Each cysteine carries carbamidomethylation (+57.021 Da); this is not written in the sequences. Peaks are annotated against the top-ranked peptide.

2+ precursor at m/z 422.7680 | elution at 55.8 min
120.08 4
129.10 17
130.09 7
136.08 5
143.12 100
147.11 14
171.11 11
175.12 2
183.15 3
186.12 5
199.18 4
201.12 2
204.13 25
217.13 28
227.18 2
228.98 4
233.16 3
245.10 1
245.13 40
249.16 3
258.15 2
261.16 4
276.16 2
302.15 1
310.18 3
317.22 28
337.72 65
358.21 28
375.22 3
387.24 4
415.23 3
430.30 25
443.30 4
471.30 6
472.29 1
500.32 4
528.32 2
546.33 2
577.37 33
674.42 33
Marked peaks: 147.11: y1; 204.13: y2; 317.22: y3; 430.30: y4; 577.37: y5; 674.42: y6; 337.72: y6 2+; 171.11: b2; 415.23: b4; 528.32: b5; 129.10: y1-H2O; 130.09: y1-NH3; 186.12: y2-H2O; 143.12: a2; 387.24: a4; 500.32: a5; 199.18: int. IL-CO; 217.13: int. PF-CO; 227.18: int. IL; 233.16: int. FI-CO; 245.13: int. PF; 261.16: int. FI; 358.21: int. IPF; 471.30: int. IPFI; 120.08: imm(F)
Peptide: GIPFILGK
Conf.: high
Mods: none | Precursor error: -0.4 ppm | Bond coverage: 6 of 7 | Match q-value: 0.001

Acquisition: The sample: organism: Metallosphaera javensis; material: whole cells; treatment: none (host monoculture). Cleavage enzyme: trypsin. Which instrument and fragmentation? Orbitrap Exploris 480 and HCD.